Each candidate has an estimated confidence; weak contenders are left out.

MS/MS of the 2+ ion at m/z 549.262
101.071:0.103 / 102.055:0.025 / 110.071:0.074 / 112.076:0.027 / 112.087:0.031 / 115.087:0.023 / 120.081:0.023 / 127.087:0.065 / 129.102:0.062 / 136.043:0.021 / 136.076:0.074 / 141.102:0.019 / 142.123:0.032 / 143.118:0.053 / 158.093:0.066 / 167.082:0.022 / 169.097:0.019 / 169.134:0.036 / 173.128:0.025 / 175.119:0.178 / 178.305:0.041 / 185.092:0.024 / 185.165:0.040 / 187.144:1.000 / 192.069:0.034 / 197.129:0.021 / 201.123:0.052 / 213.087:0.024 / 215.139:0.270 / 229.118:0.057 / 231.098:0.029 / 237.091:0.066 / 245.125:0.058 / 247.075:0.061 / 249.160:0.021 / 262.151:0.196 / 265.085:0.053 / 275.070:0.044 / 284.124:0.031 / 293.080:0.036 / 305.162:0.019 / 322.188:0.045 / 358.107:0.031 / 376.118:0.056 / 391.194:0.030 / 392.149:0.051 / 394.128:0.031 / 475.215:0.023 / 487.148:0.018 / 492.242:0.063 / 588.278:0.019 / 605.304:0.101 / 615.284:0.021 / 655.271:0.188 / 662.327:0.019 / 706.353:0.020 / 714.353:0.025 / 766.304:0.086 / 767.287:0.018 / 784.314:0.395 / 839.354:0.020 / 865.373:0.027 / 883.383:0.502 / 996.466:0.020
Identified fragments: 175.119 [y1 +R], 262.151 [y2 +S], 391.194 [y3 +E], 492.242 [y4 +T], 655.271 [y5 +M(+31.99)], 784.314 [y6 +E], 883.383 [y7 +V], 996.466 [y8 +L], 215.139 [b2 +TL], 158.093 [y1-NH3], 245.125 [y2-NH3], 475.215 [y4-NH3], 766.304 [y6-H2O], 767.287 [y6-NH3], 865.373 [y7-H2O], 197.129 [b2-H2O], 187.144 [a2], 201.123 [int. VE-CO], 213.087 [int. TE-H2O], 229.118 [int. VE], 231.098 [int. TE], 237.091 [int. M(+31.99)T-CO], 247.075 [int. M(+31.99)T-H2O], 265.085 [int. M(+31.99)T], 275.070 [int. EM(+31.99)-H2O], 293.080 [int. EM(+31.99)], 376.118 [int. EM(+31.99)T-H2O], 392.149 [int. VEM(+31.99)], 394.128 [int. EM(+31.99)T], 102.055 [E immonium], 112.087 [R-NH3 immonium]
Best candidate: TLVEM(+31.99)TESR
Confidence: 90%
Cleavages seen: 8 of 8 | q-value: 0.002 | Organism: Scylla paramamosain | Observed mass: 1096.509 Da | Stretches of unproven order: none

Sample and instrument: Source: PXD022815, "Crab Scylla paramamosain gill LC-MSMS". The sample was obtained from Scylla paramamosain. enzyme=trypsin. Note that the data were acquired on Orbitrap Fusion Lumos with HCD fragmentation.